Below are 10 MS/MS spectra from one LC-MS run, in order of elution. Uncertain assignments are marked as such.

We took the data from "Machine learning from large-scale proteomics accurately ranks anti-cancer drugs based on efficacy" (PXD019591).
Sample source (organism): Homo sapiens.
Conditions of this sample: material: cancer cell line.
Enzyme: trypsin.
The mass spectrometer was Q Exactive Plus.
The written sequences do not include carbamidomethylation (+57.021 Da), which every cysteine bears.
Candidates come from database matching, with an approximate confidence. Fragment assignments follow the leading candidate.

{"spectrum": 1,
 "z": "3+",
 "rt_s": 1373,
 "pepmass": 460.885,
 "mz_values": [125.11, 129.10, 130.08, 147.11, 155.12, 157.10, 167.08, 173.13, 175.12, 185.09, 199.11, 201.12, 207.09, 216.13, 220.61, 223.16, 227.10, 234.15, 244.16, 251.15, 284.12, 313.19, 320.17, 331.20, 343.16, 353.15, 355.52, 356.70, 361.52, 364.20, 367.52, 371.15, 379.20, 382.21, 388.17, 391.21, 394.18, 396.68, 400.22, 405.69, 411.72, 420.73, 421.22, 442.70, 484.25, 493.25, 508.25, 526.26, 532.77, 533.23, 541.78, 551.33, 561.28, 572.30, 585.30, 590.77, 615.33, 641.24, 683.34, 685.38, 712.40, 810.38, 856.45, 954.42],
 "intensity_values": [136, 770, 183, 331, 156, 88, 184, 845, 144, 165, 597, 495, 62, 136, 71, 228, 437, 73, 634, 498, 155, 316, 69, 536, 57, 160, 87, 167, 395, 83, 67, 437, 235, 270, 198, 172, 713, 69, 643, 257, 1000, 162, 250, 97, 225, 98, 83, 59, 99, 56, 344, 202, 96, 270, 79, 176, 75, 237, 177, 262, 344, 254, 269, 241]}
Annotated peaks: 147.11 [y1 +K]; 234.15 [y2 +S]; 331.20 [y3 +P]; 810.38 [y7]; 405.69 [y7^2]; 954.42 [y9 +GS]; 590.77 [y11^2 +PE]; 394.18 [y11^3]; 201.12 [b2 +LS]; 129.10 [y1-H2O]; 130.08 [y1-NH3]; 216.13 [y2-H2O]; 313.19 [y3-H2O]; 157.10 [y3-H2O^2]; 400.22 [y4-H3PO4]; 712.40 [y7-H3PO4]; 356.70 [y7-H3PO4^2]; 396.68 [y7-H2O^2]; 856.45 [y9-H3PO4]; 493.25 [y10-H3PO4^2]; 533.23 [y10-H2O^2]; 541.78 [y11-H3PO4^2]; 585.30 [y12-H3PO4^2]; 173.13 [a2]; 284.12 [int(PEG)]; 371.15 [int(SPEG)]
Suggested sequence: LSPEGSPSKS[+79.9663]PSK (0.95)
Mods: phosphorylation on S10
Calculated monoisotopic mass: 1379.6334 Da
Backbone bonds with an ion: 6 of 12

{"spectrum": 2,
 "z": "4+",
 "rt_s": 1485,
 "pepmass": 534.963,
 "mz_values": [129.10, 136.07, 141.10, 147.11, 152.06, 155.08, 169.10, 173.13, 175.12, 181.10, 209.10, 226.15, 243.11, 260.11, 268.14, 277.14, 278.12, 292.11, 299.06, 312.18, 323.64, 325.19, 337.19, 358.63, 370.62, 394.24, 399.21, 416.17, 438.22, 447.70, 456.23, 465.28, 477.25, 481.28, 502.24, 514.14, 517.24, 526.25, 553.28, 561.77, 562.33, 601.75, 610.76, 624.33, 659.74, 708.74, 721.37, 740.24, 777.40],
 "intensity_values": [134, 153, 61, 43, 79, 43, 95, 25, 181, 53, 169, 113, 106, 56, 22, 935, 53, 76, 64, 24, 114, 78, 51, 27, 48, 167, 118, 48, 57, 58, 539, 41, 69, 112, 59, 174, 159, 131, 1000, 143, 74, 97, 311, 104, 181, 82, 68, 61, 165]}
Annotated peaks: 175.12 [y1 +R]; 312.18 [y2 +H]; 399.21 [y3 +S]; 456.23 [y4 +G]; 553.28 [y5 +P]; 277.14 [y5^2]; 624.33 [y6 +A]; 721.37 [y7 +P]; 209.10 [b2 +HA]; 708.74 [b12^2]; 438.22 [y4-H2O]; 268.14 [y5-H2O^2]; 278.12 [b3-H3PO4]; 659.74 [b12-H3PO4^2]; 141.10 [int(PA-CO)]; 155.08 [int(PG)]; 169.10 [int(PA)]; 226.15 [int(PK)]; 337.19 [int(PAPA)]; 394.24 [int(PKPA)]; 562.33 [int(PKPAPA)]
Suggested sequence: HAS[+79.9663]SS[+79.9663]PES[+79.9663]PKPAPAPGSHR (0.50) / HASS[+79.9663]S[+79.9663]PES[+79.9663]PKPAPAPGSHR (0.30) / HAS[+79.9663]S[+79.9663]SPES[+79.9663]PKPAPAPGSHR (0.10) / HAS[+79.9663]S[+79.9663]S[+79.9663]PESPKPAPAPGSHR (0.10)

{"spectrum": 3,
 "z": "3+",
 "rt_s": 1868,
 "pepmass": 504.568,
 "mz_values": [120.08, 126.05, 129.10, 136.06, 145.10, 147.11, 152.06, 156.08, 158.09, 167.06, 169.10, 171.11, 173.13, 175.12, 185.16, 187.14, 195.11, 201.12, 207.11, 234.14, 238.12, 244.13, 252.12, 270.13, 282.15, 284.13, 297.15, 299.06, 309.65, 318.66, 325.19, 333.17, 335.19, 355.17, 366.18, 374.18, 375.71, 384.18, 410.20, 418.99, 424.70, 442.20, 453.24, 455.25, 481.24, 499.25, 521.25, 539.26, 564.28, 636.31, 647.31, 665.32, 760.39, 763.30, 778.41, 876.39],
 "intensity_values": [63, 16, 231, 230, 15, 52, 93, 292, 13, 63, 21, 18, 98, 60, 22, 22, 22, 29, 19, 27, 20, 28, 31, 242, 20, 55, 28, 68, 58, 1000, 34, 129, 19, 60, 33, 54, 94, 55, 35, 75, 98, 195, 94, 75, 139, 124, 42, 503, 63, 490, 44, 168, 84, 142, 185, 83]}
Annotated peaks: 156.08 [y1 +H]; 284.13 [y3 +GA]; 355.17 [y4 +A]; 442.20 [y5 +S]; 539.26 [y6 +P]; 270.13 [y6^2]; 636.31 [y7 +P]; 318.66 [y7^2]; 763.30 [b7]; 876.39 [b8 +I]; 521.25 [y6-H2O]; 309.65 [y7-H2O^2]; 665.32 [b7-H3PO4]; 333.17 [b7-H3PO4^2]; 778.41 [b8-H3PO4]; 171.11 [a2]; 195.11 [int(PP)]; 244.13 [int(KD)]; 282.15 [int(PPS)]; 410.20 [int(PPSAG)]; 481.24 [int(PPSAGA)]
Suggested sequence: TPKDS[+79.9663]PGIPPSAGAH (0.80) / T[+79.9663]PKDSPGIPPSAGAH (0.20)

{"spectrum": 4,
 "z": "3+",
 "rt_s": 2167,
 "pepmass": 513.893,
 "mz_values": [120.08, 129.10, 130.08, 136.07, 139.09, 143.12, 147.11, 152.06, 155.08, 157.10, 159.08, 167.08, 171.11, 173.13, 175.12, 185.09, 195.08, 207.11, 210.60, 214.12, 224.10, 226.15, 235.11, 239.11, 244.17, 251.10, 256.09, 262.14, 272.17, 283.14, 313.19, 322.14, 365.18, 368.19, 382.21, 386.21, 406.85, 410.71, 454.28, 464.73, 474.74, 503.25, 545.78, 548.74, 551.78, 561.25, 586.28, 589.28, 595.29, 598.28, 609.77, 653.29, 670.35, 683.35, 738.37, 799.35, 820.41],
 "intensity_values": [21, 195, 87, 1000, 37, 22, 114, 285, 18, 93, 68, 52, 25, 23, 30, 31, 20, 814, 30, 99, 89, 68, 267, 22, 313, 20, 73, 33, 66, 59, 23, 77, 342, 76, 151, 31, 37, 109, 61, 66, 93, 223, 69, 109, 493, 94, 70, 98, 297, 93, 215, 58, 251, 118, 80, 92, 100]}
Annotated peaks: 147.11 [y1 +K]; 244.17 [y2 +P]; 799.35 [y7]; 561.25 [y11^2]; 609.77 [y12^2 +P]; 406.85 [y12^3]; 653.29 [y13^2 +S]; 235.11 [b2 +AY]; 322.14 [b3 +S]; 129.10 [y1-H2O]; 130.08 [y1-NH3]; 226.15 [y2-H2O]; 313.19 [y3-H3PO4]; 157.10 [y3-H3PO4^2]; 207.11 [a2]; 155.08 [int(PG)]; 167.08 [int(SP-H2O)]; 185.09 [int(SP)]; 251.10 [int(YS)]; 283.14 [int(PGGA)]; 136.07 [imm(Y)]
Suggested sequence: AYSPGGAHGMLSS[+79.9663]PK (0.70) / AYSPGGAHGMLS[+79.9663]SPK (0.10)

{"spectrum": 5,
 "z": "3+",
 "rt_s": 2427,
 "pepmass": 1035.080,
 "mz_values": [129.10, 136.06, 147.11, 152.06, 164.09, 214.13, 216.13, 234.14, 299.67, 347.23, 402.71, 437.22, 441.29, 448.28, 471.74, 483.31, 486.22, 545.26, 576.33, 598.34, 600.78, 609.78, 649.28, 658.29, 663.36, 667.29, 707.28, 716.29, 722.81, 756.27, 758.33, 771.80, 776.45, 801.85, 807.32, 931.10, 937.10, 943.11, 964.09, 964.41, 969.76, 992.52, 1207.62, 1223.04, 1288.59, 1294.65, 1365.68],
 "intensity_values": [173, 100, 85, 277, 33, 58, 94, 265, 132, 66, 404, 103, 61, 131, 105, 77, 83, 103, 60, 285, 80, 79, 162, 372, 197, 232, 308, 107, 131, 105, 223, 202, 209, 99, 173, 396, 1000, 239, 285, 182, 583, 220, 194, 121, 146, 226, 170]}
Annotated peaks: 147.11 [y1 +K]; 234.14 [y2 +S]; 347.23 [y3 +I]; 448.28 [y4 +T]; 576.33 [y5 +Q]; 663.36 [y6 +S]; 776.45 [y7 +L]; 992.52 [y9 +TD]; 1207.62 [y11 +SQ]; 1294.65 [y12 +S]; 1365.68 [y13 +A]; 214.13 [b2 +RG]; 483.31 [b4 +LR]; 598.34 [b5 +D]; 299.67 [b5^2]; 129.10 [y1-H2O]; 216.13 [y2-H2O]; 402.71 [b7-H3PO4^2]; 486.22 [b8-H3PO4^2]; 756.27 [b12-H3PO4^2]
Suggested sequence: RGLRDS[+79.9663]HS[+79.9663]S[+79.9663]EEDEASSQTDLSQTISK (0.85) / RGLRDS[+79.9663]HS[+79.9663]SEEDEAS[+79.9663]SQTDLSQTISK (0.05)
Mods: phosphorylation on S6, phosphorylation on S8 and phosphorylation on S9
Calculated monoisotopic mass: 3102.2217 Da
Backbone bonds with an ion: 14 of 25

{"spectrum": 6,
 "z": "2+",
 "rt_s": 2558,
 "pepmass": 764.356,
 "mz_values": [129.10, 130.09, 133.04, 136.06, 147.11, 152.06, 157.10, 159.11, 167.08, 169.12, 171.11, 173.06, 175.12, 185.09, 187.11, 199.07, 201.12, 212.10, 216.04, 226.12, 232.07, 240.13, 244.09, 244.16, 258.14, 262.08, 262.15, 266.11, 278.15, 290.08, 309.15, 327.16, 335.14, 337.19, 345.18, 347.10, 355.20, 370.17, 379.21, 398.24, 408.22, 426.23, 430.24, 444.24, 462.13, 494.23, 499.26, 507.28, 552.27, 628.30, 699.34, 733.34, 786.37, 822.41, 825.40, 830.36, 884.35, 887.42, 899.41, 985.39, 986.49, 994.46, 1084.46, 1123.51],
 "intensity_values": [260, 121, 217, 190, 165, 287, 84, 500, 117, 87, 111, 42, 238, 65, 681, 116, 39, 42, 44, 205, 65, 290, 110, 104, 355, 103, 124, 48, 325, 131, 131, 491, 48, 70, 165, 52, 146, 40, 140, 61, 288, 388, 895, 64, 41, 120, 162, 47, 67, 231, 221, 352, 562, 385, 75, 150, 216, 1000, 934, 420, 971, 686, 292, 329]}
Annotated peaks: 175.12 [y1 +R]; 262.15 [y2 +S]; 430.24 [y4 +PA]; 884.35 [y8]; 985.39 [y9 +T]; 1084.46 [y10 +V]; 187.11 [b2 +SV]; 258.14 [b3 +A]; 345.18 [b4 +S]; 444.24 [b5 +V]; 499.26 [y5-H3PO4]; 628.30 [y6-H3PO4]; 699.34 [y7-H3PO4]; 786.37 [y8-H3PO4]; 887.42 [y9-H3PO4]; 986.49 [y10-H3PO4]; 240.13 [b3-H2O]; 327.16 [b4-H2O]; 426.23 [b5-H2O]; 159.11 [a2]; 171.11 [int(VA)]; 201.12 [int(VT)]
Suggested sequence: SVASVVTSAES[+79.9663]PASR (0.99)
Mods: phosphorylation on S11
Calculated monoisotopic mass: 1526.6978 Da
Backbone bonds with an ion: 9 of 14

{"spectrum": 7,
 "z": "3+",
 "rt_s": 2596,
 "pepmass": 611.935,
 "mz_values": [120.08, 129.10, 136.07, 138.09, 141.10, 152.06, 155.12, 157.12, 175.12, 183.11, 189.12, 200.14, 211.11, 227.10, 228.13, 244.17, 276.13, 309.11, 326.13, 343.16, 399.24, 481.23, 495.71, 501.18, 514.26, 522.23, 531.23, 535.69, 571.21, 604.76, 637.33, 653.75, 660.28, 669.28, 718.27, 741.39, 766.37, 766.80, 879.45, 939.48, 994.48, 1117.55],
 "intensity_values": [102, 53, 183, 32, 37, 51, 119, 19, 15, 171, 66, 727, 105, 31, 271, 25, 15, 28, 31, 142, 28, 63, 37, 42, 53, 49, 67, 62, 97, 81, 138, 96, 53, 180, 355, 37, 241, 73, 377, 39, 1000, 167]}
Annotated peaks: 189.12 [y2 +VA]; 514.26 [y10^2]; 501.18 [b9^2]; 653.75 [b12^2 +SAF]; 718.27 [b13^2 +E]; 766.80 [b14^2 +P]; 495.71 [b10-H3PO4^2]; 535.69 [b10-H2O^2]; 531.23 [b11-H3PO4^2]; 571.21 [b11-H2O^2]; 604.76 [b12-H3PO4^2]; 669.28 [b13-H3PO4^2]
Suggested sequence: RHDSS[+79.9663]GSGHSAFEPLVA (0.30) / RHDS[+79.9663]SGSGHSAFEPLVA (0.30) / RHDSSGS[+79.9663]GHSAFEPLVA (0.30)

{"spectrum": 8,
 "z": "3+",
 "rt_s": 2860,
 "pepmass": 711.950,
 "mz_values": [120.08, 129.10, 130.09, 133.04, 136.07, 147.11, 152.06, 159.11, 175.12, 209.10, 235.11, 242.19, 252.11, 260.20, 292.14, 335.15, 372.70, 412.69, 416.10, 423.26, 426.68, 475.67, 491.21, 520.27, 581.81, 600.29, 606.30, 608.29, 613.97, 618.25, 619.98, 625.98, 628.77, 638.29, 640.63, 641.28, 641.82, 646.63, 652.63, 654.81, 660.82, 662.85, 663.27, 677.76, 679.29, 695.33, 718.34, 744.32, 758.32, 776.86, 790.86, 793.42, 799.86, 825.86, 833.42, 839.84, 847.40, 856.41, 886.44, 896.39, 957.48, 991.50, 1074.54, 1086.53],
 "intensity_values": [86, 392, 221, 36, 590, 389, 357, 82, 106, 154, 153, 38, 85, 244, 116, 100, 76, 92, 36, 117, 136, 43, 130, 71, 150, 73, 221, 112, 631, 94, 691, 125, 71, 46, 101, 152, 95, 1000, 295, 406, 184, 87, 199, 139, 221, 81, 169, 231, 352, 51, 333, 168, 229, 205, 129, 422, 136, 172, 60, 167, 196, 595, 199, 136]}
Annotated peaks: 147.11 [y1 +K]; 260.20 [y2 +L]; 423.26 [y3 +Y]; 886.44 [y7]; 957.48 [y8 +A]; 1086.53 [y9 +E]; 660.82 [y11^2 +PH]; 744.32 [y12^2 +S[+79.9663]]; 129.10 [y1-H2O]; 130.09 [y1-NH3]; 242.19 [y2-H2O]; 695.33 [y12-H3PO4^2]; 475.67 [b7-H3PO4^2]; 677.76 [b11-H3PO4^2]; 679.29 [p-H3PO4^3]; 120.08 [imm(F)]; 133.04 [imm(C(cam))]
Suggested sequence: S[+79.9663]RS[+79.9663]RS[+79.9663]PHEAGFCVYLK (0.95)
Mods: phosphorylation on S1, phosphorylation on S3 and phosphorylation on S5
Calculated monoisotopic mass: 2132.8305 Da
Backbone bonds with an ion: 8 of 15

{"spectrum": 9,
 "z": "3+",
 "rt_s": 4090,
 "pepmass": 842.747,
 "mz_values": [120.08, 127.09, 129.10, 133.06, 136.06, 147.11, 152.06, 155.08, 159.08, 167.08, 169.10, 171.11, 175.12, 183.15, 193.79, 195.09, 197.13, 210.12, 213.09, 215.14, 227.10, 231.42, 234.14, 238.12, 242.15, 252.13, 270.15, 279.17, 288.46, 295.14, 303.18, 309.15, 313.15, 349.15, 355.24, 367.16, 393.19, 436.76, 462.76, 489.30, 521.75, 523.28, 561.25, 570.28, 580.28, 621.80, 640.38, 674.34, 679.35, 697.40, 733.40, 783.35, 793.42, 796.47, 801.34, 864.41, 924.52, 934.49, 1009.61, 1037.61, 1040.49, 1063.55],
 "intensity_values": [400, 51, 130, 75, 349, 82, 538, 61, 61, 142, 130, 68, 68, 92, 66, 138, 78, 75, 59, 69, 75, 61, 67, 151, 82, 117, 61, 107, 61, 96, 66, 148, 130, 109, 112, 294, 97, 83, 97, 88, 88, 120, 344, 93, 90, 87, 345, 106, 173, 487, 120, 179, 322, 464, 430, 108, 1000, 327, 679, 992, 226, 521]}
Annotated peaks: 279.17 [y2 +LF]; 640.38 [b6]; 697.40 [b7 +G]; 796.47 [b8 +V]; 924.52 [b9 +Q]; 462.76 [b9^2]; 1037.61 [b10 +L]; 120.08 [b2-NH3^2]; 1009.61 [a10]; 252.13 [int(PPG)]; 313.15 [int(PGGT)]; 367.16 [int(PPGD)]
Suggested sequence: RVVLGDGVQLPPGDYSTT[+79.9663]PGGTLF (0.50) / RVVLGDGVQLPPGDY[+79.9663]STTPGGTLF (0.15) / RVVLGDGVQLPPGDYS[+79.9663]TTPGGTLF (0.10) / RVVLGDGVQLPPGDYST[+79.9663]TPGGTLF (0.05)

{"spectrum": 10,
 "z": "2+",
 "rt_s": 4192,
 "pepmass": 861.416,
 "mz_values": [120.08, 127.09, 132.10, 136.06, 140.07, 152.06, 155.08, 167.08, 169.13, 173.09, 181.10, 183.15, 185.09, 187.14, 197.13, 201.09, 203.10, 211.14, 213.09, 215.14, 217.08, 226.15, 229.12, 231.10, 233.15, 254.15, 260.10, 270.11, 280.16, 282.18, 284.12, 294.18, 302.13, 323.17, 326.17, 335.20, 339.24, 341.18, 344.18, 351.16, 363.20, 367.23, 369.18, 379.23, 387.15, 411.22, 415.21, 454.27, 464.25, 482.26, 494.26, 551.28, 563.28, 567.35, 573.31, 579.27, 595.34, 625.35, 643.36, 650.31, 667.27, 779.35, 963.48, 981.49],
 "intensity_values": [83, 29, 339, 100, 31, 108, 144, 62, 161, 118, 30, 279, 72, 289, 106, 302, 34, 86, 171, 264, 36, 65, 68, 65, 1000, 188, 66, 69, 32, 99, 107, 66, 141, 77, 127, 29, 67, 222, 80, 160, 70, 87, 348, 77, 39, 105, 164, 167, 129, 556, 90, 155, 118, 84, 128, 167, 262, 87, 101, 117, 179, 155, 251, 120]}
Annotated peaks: 132.10 [y1 +I]; 233.15 [y2 +T]; 643.36 [y6]; 229.12 [b2 +ID]; 482.26 [b5 +GPV]; 595.34 [b6 +I]; 215.14 [y2-H2O]; 344.18 [y3-H2O]; 415.21 [y4-H2O]; 625.35 [y6-H2O]; 464.25 [b5-H2O]; 981.49 [b10-H3PO4]; 454.27 [a5]; 567.35 [a6]; 254.15 [int(GPV)]; 270.11 [int(DGP)]; 282.18 [int(PIA)]; 284.12 [int(AET-H2O)]; 302.13 [int(AET)]; 367.23 [int(GPVI)]; 369.18 [int(DGPV)]; 411.22 [int(PIAE)]
Suggested sequence: IDGPVISES[+79.9663]TPIAETI (0.40) / IDGPVISEST[+79.9663]PIAETI (0.40) / IDGPVIS[+79.9663]ESTPIAETI (0.10)